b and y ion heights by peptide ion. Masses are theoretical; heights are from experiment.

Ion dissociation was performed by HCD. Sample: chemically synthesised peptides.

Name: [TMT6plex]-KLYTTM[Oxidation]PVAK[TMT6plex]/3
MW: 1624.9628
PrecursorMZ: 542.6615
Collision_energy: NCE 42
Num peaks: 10
322.2206 60 y4²⁺
368.2338 30 b4²⁺
376.2757 589 y1
447.3128 909 y2
471.3492 679 b2
546.3813 280 y3
634.4125 280 b3
643.4340 999 y4
735.4603 100 b4
836.5079 60 b5

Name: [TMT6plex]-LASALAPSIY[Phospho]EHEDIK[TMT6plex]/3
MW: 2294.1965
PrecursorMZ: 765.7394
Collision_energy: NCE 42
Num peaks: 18
343.2543 380 b1
376.2757 719 y1
414.2914 260 b2
435.7478 130 y5²⁺
489.3598 719 y2
501.3234 440 b3
572.3605 999 b4
604.3867 390 y3
621.7839 30 y7²⁺
678.3259 20 y8²⁺
685.4446 819 b5
733.4293 320 y4
756.4817 719 b6
770.3683 20 y10²⁺
853.5345 10 b7
870.4882 130 y5
940.5665 70 b8
999.5308 30 y6

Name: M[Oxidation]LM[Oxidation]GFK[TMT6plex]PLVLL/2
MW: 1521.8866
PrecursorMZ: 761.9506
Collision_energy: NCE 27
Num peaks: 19
245.1860 70 y2
261.1267 120 b2
344.2544 20 y3
408.1621 100 b3
485.2586 180 b6²⁺
533.7850 20 b7²⁺
554.3912 200 y5
590.3270 260 b8²⁺
612.2520 70 b5
631.8908 60 y9²⁺
639.8612 999 b9²⁺
696.4033 529 b10²⁺
911.6491 110 y6
969.5099 250 b6
1058.7175 30 y7
1115.7390 160 y8
1179.6467 30 b8
1262.7744 80 y9
1278.7152 30 b9